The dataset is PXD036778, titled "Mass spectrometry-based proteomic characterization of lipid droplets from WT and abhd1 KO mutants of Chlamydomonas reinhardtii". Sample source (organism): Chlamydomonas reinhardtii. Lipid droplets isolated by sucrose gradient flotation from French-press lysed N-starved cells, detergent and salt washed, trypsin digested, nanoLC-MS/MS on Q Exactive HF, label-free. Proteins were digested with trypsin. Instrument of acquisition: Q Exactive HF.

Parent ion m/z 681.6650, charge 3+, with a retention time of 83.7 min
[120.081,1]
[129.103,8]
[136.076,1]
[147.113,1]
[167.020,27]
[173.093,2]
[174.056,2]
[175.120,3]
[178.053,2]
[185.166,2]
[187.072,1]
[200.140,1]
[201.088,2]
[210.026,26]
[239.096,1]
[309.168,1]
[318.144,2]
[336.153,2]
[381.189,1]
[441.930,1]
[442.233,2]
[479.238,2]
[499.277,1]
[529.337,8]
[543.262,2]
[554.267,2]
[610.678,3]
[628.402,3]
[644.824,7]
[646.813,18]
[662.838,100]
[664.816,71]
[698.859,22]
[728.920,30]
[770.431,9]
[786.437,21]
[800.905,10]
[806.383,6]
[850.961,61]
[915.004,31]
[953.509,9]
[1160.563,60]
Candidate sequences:
1) AEGGAGPSAGKGPSIEELMER, 90%
PTMs: none
Chemical formula: C84H139N25O32S
Protein's organism: Chlamydomonas reinhardtii
Precursor neutral mass: 2041.973 Da
Residues the ladder does not order: A1-E2, G3-G6, P7-K11, G12-E20
Annotation:
173.093,a2
175.120,y1
201.088,b2
800.905,y15++
1160.563,y10